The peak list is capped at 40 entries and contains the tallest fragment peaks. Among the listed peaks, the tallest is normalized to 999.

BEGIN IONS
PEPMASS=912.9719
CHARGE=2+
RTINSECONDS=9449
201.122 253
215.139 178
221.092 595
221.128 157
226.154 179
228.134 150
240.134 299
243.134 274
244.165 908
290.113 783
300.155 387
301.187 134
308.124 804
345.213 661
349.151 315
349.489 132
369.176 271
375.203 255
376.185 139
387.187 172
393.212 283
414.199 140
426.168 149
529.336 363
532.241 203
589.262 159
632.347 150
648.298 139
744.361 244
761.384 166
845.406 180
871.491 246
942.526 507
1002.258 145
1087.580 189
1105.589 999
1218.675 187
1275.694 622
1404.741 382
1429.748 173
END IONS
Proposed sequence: YGSLEGIYANIDALTPK
Confidence in the match: secure, 99%
Mods: none; Elemental formula: C83H129N19O27; Precursor neutral mass: 1823.929 Da
Ions assigned: 201.122 is internal SL; 215.139 is internal LT; 221.092 is b2; 226.154 is y2-H2O; 228.134 is internal NI; 243.134 is internal LE; 244.165 is y2; 290.113 is b3-H2O; 300.155 is internal LEG; 308.124 is b3; 345.213 is y3; 349.151 is internal YAN; 387.187 is internal GSLE; 414.199 is internal ANID; 529.336 is y5; 532.241 is b5-H2O; 589.262 is b6-H2O; 871.491 is y8; 942.526 is y9; 1087.580 is y10-H2O; 1105.589 is y10; 1218.675 is y11; 1275.694 is y12; 1404.741 is y13

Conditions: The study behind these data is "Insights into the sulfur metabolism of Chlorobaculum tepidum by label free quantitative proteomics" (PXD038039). organism=Chlorobaculum tepidum TLS. Sample conditions: material: whole cell lysate; time: 20 hours post incubation. Proteolytic enzyme: trypsin. Fragmentation = HCD.